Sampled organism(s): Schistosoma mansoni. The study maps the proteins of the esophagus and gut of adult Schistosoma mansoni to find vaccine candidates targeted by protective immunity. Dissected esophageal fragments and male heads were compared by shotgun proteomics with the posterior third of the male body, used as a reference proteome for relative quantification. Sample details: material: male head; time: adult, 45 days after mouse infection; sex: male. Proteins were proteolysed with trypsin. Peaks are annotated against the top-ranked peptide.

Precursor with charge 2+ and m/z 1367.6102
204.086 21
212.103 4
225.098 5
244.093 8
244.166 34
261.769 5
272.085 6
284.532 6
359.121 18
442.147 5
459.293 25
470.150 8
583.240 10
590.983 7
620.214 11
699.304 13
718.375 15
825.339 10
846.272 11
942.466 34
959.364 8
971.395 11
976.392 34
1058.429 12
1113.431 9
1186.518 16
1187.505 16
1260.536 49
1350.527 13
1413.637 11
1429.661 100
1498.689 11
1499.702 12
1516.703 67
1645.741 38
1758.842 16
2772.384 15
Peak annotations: y2 +PK 244.166 | y4 +SK 459.293 | y7 +SGD 718.375 | y9 +SH 942.466 | y13 1429.661 | y14 +S 1516.703 | y15 +E 1645.741 | y16 +L 1758.842 | b6 620.214 | b9 +ENL 976.392 | y14-18 1498.689 | y14-17 1499.702 | b3-18 272.085 | b4-18 359.121 | b8-17 846.272 | b9-17 959.364 | int PN 212.103 | int SH 225.098 | int QD 244.093
Peptide call: DSSSQDENLLESPNFESHSGDSKPK (fairly high, 90%)
Chemical formula: C112H172N32O48 | Monoisotopic mass: 2733.2002 Da | Precursor mass error: +2.1 ppm | Backbone bonds with an ion: 9 of 24 | Source protein: NADH dehydrogenase [ubiquinone] iron-sulfur protein 3, mitochondrial (A0A3Q0KJ51) | Position in protein: 238-262 | Organism: Schistosoma mansoni | Stretches of unproven order: D1-D6, E7-L9, P13-E16, S17-H18, S19-D21, S22-K23, P24-K25